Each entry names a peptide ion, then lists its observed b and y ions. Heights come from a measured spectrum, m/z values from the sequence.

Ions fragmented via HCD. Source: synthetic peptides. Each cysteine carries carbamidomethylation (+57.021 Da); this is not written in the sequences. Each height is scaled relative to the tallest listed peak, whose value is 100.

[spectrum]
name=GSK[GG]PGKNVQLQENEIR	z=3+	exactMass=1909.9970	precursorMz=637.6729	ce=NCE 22
175.119=1.0 = y1
288.203=3.0 = y2
387.199=30.0 = b3
394.698=2.0 = y6++
441.743=4.0 = b8++
451.241=4.0 = y7++
505.773=11.0 = b9++
515.270=2.0 = y8++
531.289=4.0 = y4
562.315=14.0 = b10++
626.344=12.0 = b11++
660.331=10.0 = y5
685.873=1.0 = y11++
690.865=3.0 = b12++
714.384=2.0 = y12++
762.910=100.0 = y13++
788.390=15.0 = y6
812.408=3.0 = b14++
868.950=2.0 = b15++
882.479=3.0 = b8
883.979=2.0 = y14++
901.474=14.0 = y7
1010.538=2.0 = b9
1029.532=6.0 = y8

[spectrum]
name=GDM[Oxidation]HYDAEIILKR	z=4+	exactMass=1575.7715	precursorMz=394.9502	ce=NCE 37
173.056=5.0 = b2
175.119=65.0 = y1
208.653=2.0 = y3++
265.195=8.0 = y4++
303.214=33.0 = y2
321.737=4.0 = y5++
416.298=100.0 = y3
419.903=1.0 = y10+++
421.777=3.0 = y7++
529.382=79.0 = y4
620.213=1.0 = b5
642.466=26.0 = y5
735.240=4.0 = b6
771.509=6.0 = y6
806.277=4.0 = b7
842.546=5.0 = y7
935.320=3.0 = b8
957.573=5.0 = y8

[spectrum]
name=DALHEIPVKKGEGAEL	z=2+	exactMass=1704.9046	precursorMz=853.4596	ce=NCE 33
132.102=2.0 = y1
187.071=8.0 = b2
300.155=2.0 = b3
437.214=50.0 = b4
566.257=100.0 = b5
575.267=4.0 = y6
659.362=4.0 = b12++
679.341=42.0 = b6
687.872=2.0 = b13++
703.362=26.0 = y7
703.886=21.0 = y13++
723.391=8.0 = b14++
760.428=4.0 = y14++
776.394=2.0 = b7
787.912=11.0 = b15++
795.946=4.0 = y15++
831.457=15.0 = y8
875.462=3.0 = b8
1027.578=65.0 = y10
1131.652=2.0 = b10
1140.662=15.0 = y11
1269.705=9.0 = y12
1406.764=2.0 = y13

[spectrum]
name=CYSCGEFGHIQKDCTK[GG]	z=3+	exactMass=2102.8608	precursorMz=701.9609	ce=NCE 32
261.156=43.0 = y1
324.101=42.0 = b2
362.203=27.0 = y2
411.133=26.0 = b3
522.234=25.0 = y3
674.327=25.0 = y10++
738.849=16.0 = y11++
765.356=25.0 = y5
767.359=46.0 = y12++
847.375=21.0 = y13++
890.891=100.0 = y14++
893.415=24.0 = y6
972.422=18.0 = y15++
1006.499=28.0 = y7
1143.557=21.0 = y8
1200.579=24.0 = y9
1347.647=13.0 = y10

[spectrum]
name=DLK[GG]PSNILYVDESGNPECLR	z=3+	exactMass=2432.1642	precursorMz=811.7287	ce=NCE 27
175.119=8.0 = y1
229.118=5.0 = b2
288.203=6.0 = y2
337.668=24.0 = y5++
394.690=3.0 = y6++
441.738=5.0 = b7++
448.234=14.0 = y3
466.716=2.0 = y8++
471.256=86.0 = b3
498.280=6.0 = b8++
531.238=1.0 = y9++
577.276=5.0 = y4
579.811=7.0 = b9++
629.346=2.0 = b10++
638.285=3.0 = y11++
655.341=3.0 = b5
674.329=100.0 = y5
686.859=1.0 = b11++
719.817=3.0 = y12++
751.380=2.0 = b12++
769.384=8.0 = b6
776.359=1.0 = y13++
788.372=21.0 = y6
845.393=55.0 = y7
880.429=1.0 = b15++
882.468=26.0 = b7
932.425=47.0 = y8
933.439=18.0 = y16++
981.965=11.0 = y17++
995.552=32.0 = b8
1061.468=22.0 = y9
1103.034=3.0 = y18++
1158.615=15.0 = b9
1176.495=52.0 = y10
1257.684=6.0 = b10
1275.563=21.0 = y11
1372.711=2.0 = b11
1438.627=14.0 = y12
1551.711=3.0 = y13
1759.850=1.0 = b15

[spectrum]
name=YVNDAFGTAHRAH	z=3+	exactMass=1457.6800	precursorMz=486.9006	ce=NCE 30
156.077=16.0 = y1
227.114=5.0 = y2
260.641=2.0 = y4++
263.139=21.0 = b2
296.159=2.0 = y5++
346.683=2.0 = y6++
375.194=14.0 = y7++
377.182=2.0 = b3
383.215=10.0 = y3
448.728=21.0 = y8++
484.246=28.0 = y9++
492.209=2.0 = b4
520.274=18.0 = y4
541.760=20.0 = y10++
591.311=16.0 = y5
598.781=100.0 = y11++
648.316=27.0 = y12++
692.359=10.0 = y6
749.380=38.0 = y7
896.449=22.0 = y8
967.486=6.0 = y9
1082.513=2.0 = y10

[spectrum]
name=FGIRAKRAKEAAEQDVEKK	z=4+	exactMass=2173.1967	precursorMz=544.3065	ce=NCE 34
147.113=43.0 = y1
205.097=3.0 = b2
252.163=13.0 = y4++
275.208=58.0 = y2
309.676=6.0 = y5++
373.706=9.0 = y6++
386.568=2.0 = b10+++
404.250=32.0 = y3
410.247=19.0 = b11+++
415.261=5.0 = b7++
433.926=49.0 = b12+++
450.780=2.0 = b8++
473.746=3.0 = y8++
474.282=3.0 = b4
476.941=46.0 = b13+++
503.319=38.0 = y4
509.264=2.0 = y9++
514.827=12.0 = b9++
519.627=26.0 = b14+++
543.969=8.0 = y14+++
557.969=40.0 = b15+++
579.349=28.0 = b10++
590.992=4.0 = b16+++
614.867=41.0 = b11++
618.346=67.0 = y5
634.006=5.0 = b17+++
650.386=65.0 = b12++
657.376=4.0 = y17+++
673.352=4.0 = y12++
676.383=4.0 = y18+++
676.704=5.0 = b18+++
714.907=100.0 = b13++
746.404=26.0 = y6
778.936=9.0 = b14++
836.450=50.0 = b15++
875.447=9.0 = y7
885.984=5.0 = b16++
950.505=15.0 = b17++

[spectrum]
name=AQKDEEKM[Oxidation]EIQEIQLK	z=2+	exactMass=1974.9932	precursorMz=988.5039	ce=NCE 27
200.103=41.0 = b2
260.197=46.0 = y2
388.255=100.0 = y3
443.225=39.0 = b4
501.340=60.0 = y4
572.267=46.0 = b5
630.382=30.0 = y5
701.310=52.0 = b6
738.338=28.0 = b12++
758.441=46.0 = y6
794.880=48.0 = b13++
824.909=19.0 = y13++
829.405=43.0 = b7
858.909=78.0 = b14++
871.525=28.0 = y7
888.956=95.0 = y14++
915.451=89.0 = b15++
1000.567=34.0 = y8
1105.483=25.0 = b9
1147.603=32.0 = y9
1218.567=39.0 = b10
1275.698=38.0 = y10
1346.626=20.0 = b11
1404.740=17.0 = y11
1475.668=24.0 = b12
1588.752=65.0 = b13
1648.810=18.0 = y13

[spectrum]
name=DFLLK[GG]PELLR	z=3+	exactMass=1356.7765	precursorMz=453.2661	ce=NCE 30
175.119=5.0 = y1
263.103=29.0 = b2
288.203=4.0 = y2
314.195=19.0 = y5++
376.187=14.0 = b3
401.287=12.0 = y3
435.264=20.0 = y6++
489.271=2.0 = b4
491.806=7.0 = y7++
530.330=11.0 = y4
548.348=4.0 = y8++
627.382=100.0 = y5
731.409=1.0 = b5
869.520=8.0 = y6
982.604=1.0 = y7

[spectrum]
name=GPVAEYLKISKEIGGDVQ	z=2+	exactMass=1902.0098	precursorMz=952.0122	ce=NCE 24
147.076=8.2 = y1
155.081=6.1 = b2
246.145=4.1 = y2
254.150=8.2 = b3
325.187=8.2 = b4
454.230=12.2 = b5
475.215=12.2 = y5
588.299=10.2 = y6
617.293=10.2 = b6
658.366=4.1 = b12++
714.909=8.2 = b13++
717.341=6.1 = y7
730.377=22.4 = b7
743.419=6.1 = b14++
771.930=4.1 = b15++
825.441=12.2 = y15++
829.443=77.5 = b16++
845.436=12.2 = y8
858.472=12.2 = b8
878.978=100.0 = b17++
932.468=24.5 = y9
971.556=28.6 = b9
1045.552=18.4 = y10
1058.588=18.4 = b10
1173.647=18.4 = y11
1186.683=10.2 = b11
1286.731=12.2 = y12
1315.726=10.2 = b12
1428.810=36.7 = b13
1449.795=14.3 = y13
1485.831=4.1 = b14
1578.837=4.1 = y14
1649.875=4.1 = y15